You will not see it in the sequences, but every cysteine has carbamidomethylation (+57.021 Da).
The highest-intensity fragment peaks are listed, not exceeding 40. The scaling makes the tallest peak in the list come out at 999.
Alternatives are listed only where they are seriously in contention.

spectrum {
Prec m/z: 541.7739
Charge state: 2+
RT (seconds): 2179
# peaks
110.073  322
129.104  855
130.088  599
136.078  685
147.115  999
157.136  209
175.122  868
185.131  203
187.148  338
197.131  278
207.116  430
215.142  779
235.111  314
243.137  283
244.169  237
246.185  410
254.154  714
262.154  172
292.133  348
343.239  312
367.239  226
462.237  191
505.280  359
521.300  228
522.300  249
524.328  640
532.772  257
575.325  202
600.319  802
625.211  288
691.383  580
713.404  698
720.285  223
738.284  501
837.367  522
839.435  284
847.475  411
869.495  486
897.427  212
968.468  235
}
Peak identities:
- 147.115: y1
- 246.185: y2
- 625.211: b5
- 837.367: b7
- 129.104: y1-H2O
- 130.088: y1-NH3
- 720.285: b6-H2O
- 532.772: precursor-H2O^2+
- 110.073: H immonium
ID: CN[Ammonia-loss]EHTLVVK
Probability correct: 70%

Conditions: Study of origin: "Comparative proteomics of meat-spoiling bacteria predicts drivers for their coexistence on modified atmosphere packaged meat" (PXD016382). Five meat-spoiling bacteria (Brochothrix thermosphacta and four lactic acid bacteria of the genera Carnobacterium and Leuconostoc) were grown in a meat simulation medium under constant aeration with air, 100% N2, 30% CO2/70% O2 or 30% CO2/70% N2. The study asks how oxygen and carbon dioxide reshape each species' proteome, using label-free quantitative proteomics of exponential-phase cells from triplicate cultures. Conditions of this sample: material: bacterial cells; medium: meat simulation medium; time: exponential growth phase. Protein digestion was performed with trypsin. Tandem mass spectra were obtained on Q Exactive HF-X by means of HCD fragmentation.